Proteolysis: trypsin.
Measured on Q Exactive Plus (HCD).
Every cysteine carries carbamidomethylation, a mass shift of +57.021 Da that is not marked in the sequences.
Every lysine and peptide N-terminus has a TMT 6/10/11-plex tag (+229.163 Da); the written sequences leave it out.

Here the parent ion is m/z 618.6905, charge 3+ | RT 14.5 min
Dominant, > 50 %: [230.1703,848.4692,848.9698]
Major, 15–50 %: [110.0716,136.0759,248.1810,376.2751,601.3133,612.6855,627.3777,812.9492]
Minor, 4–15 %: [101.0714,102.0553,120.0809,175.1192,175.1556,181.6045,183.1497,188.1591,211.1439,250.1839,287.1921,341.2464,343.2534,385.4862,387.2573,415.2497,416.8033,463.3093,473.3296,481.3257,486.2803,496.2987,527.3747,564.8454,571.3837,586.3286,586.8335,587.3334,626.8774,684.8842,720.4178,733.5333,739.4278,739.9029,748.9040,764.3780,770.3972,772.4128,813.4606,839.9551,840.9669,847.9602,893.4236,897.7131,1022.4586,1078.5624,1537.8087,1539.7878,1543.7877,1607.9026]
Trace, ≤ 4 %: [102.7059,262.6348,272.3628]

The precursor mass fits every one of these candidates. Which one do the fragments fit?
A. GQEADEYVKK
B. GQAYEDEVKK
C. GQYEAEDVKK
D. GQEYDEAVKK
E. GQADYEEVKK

(E)

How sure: confident, 99%
Peak identities:
101.0714  imm. Q
102.0553  imm. E
136.0759  imm. Y
230.1703  cleaved tag
287.1921  b1+
376.2751  y1+
387.2573  a2+
415.2497  b2+
416.8033  y3++
481.3257  y4++
486.2803  b3+
601.3133  b4+
612.6855  precursor-H2O+++
627.3777  y6++
684.8842  y7++
720.4178  y8++
733.5333  y2+
739.9029  b9++
764.3780  b5+
893.4236  b6+
1022.4586  b7+